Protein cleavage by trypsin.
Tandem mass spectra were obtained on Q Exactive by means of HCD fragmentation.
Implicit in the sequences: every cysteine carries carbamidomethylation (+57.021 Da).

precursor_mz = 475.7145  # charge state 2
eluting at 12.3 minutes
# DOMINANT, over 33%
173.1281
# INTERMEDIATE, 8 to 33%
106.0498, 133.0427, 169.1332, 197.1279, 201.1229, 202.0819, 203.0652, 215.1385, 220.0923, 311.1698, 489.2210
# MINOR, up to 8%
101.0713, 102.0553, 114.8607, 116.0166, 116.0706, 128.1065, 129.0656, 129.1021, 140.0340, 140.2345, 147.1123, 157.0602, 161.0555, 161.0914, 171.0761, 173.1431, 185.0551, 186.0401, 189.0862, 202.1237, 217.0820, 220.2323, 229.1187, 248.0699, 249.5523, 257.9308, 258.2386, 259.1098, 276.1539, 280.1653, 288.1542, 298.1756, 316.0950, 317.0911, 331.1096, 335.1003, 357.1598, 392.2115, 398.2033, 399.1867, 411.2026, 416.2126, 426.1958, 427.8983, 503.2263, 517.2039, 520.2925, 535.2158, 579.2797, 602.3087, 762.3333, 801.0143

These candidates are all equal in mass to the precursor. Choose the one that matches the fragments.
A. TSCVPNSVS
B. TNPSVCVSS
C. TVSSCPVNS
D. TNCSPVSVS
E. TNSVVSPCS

(C)
b and y ions that find a matching peak: 4 for A, 1 for B, 6 for C, 1 for D and 1 for E.

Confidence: 99%
What each peak is:
173.1281 → a2
201.1229 → b2
169.1332 → int(PV-CO)
197.1279 → int(PV)
133.0427 → imm. C(cam)
203.0652 → y2-NH3
220.0923 → y2
202.0819 → y2-H2O
311.1698 → int(PVN)
106.0498 → y1
335.1003 → int(SSC)
317.0911 → int(SSC-H2O)
399.1867 → y4-NH3
535.2158 → b5
517.2039 → b5-H2O
357.1598 → int(CPV)
288.1542 → b3
248.0699 → int(SC)
416.2126 → y4
398.2033 → y4-H2O
202.1237 → b2 isotope